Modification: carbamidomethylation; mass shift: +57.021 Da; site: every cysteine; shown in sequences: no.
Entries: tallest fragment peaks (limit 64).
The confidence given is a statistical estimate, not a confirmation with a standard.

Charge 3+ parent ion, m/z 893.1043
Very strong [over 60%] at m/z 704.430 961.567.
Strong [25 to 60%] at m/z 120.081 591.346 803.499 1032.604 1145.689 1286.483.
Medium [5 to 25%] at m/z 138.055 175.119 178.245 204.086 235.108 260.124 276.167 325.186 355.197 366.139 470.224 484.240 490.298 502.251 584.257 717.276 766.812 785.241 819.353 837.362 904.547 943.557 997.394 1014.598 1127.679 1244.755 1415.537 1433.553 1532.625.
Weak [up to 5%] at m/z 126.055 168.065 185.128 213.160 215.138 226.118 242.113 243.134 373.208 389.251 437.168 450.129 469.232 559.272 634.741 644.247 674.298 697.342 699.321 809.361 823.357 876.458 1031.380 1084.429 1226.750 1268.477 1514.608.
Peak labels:
mz,ion
961.567,y9
704.430,y6
1032.604,y10
120.081,immonium F
1286.483,b12
1145.689,y11
591.346,y5
803.499,y7
904.547,y8
1433.553,b13
1014.598,y10-H2O
943.557,y9-H2O
1127.679,y11-H2O
490.298,y4
1532.625,b14
502.251,b5
837.362,b8
1415.537,b13-H2O
260.124,b3
819.353,b8-H2O
175.119,y1
484.240,b5-H2O
276.167,y2
355.197,b4-H2O
997.394,b9
1244.755,y12
1514.608,b14-H2O
389.251,y3
213.160,int(VL)
242.113,b3-H2O
450.129,int(CSSD)
373.208,b4
215.138,int(TL)
185.128,int(LA)
1226.750,y12-H2O
674.298,b7
1268.477,b12-H2O
559.272,b6
1084.429,b10
437.168,int(SSDF)
243.134,int(LE)
Best candidate: TGTLEGN(deam)YCSSDFVLAGTVITTITR 99%
Elemental formula: C115H185N29O42S
Calculated mass: 2676.2953 Da
Share of listed intensity explained: 82%
Cleavages seen: 21 of 24
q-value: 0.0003
Organism: Homo sapiens
Observed mass: 2676.291 Da

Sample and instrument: Sample source (organism): Homo sapiens. Recorded for this sample: material: intervertebral disc; extract: 4M guanidine hydrochloride extract, tryptic peptides; fraction: high pH reversed-phase fraction 2. Enzyme used for proteolysis: trypsin. Instrument: Orbitrap Fusion Lumos; fragmentation: HCD.